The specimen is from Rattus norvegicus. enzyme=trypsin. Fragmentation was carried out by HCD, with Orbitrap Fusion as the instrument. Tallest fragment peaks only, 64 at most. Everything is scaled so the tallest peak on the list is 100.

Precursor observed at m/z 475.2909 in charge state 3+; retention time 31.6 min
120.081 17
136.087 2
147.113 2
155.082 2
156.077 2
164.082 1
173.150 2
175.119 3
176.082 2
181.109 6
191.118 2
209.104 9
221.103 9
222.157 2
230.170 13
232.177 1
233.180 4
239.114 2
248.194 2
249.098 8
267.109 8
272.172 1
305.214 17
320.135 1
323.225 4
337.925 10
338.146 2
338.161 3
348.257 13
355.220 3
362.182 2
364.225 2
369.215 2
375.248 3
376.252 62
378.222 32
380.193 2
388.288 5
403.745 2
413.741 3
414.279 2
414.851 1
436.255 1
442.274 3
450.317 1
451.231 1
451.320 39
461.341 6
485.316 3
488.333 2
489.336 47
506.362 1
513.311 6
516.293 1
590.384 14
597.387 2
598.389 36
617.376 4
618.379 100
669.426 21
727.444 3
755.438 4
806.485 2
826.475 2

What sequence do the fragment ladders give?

Neutral mass 1422.851 Da (precursor m/z 475.2909, 3+).

In the y series, reading runs from the C-terminus and begins at water plus a proton (19.018):
y1 451.320: +432.302 = K(+304.21)
y2 598.389: +147.069 = F
y3 669.426: +71.037 = A
y4 806.485: +137.059 = H
Subtract the last y ion from the whole peptide (MH+): 617.37 = a stretch that the mass alone does not identify

Stepping through the b ions from the N-terminus, beginning from a proton (1.007):
b1 376.252: +375.245 = A with the terminal +304.21
b2 489.336: +113.084 = L/I
b3 618.379: +129.043 = E
b4 755.438: +137.059 = H
b5 826.475: +71.037 = A
Last b -> MH+ - H2O (whole peptide): 579.37 = a mass that would fit F + K(+304.21)

For the matched peptide, [TMTpro]-ALEHAFK[TMTpro], the calculated mass is 1422.848 Da. Telling L from I takes more than these masses.

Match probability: 0.99
Peak labels: 618.38 [b3] | 376.25 [b1] | 489.34 [b2] | 451.32 [y1] | 598.39 [y2] | 378.22 [b4^2] | 669.43 [y3] | 120.08 [imm F] | 305.21 [cleaved tag] | 590.38 [a3] | 348.26 [a1] | 209.10 [int. HA] | 267.11 [int. EH] | 249.10 [int. EH-H2O] | 461.34 [a2] | 181.11 [int. HA-CO] | 755.44 [b4] | 413.74 [b5^2] | 727.44 [a4] | 380.19 [int. LEH] | 403.75 [y4^2] | 338.15 [int. EHA] | 369.22 [b4-H2O^2] | 806.49 [y4] | 826.48 [b5] | 362.18 [int. LEH-H2O] | 239.11 [int. EH-CO] | 516.29 [y6-NH3^2] | 320.14 [int. EHA-H2O] | 451.23 [int. LEHA]